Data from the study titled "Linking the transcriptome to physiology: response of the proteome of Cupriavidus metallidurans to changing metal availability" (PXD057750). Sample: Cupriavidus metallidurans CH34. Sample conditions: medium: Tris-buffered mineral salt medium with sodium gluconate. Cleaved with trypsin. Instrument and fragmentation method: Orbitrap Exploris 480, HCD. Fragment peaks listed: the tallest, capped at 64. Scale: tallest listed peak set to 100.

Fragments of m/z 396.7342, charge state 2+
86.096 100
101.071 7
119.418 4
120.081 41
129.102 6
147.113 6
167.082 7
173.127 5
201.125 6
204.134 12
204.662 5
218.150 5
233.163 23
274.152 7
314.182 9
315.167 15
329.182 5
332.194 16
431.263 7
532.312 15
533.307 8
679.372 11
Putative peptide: IFTVQGK, probability 0.99
Modified residues: none
Formula: C37H61N9O10
Calculated monoisotopic mass: 791.4541 Da
Precursor error: -0.4 ppm
Share of listed intensity explained: 89%
Organism: Cupriavidus metallidurans
Observed mass: 791.454 Da
Specificity: one end was not made by the enzyme
Ion assignments:
86.096 100 imm. L/I
101.071 7 imm. Q
119.418 4 n/a
120.081 41 imm. F
129.102 6 y1-18
147.113 6 y1
167.082 7 n/a
173.127 5 TV-28 internal
201.125 6 TV internal
204.134 12 y2
204.662 5 n/a
218.150 5 n/a
233.163 23 a2
274.152 7 n/a
314.182 9 y3-18
315.167 15 y3-17
329.182 5 TVQ internal
332.194 16 y3
431.263 7 y4
532.312 15 y5
533.307 8 n/a
679.372 11 y6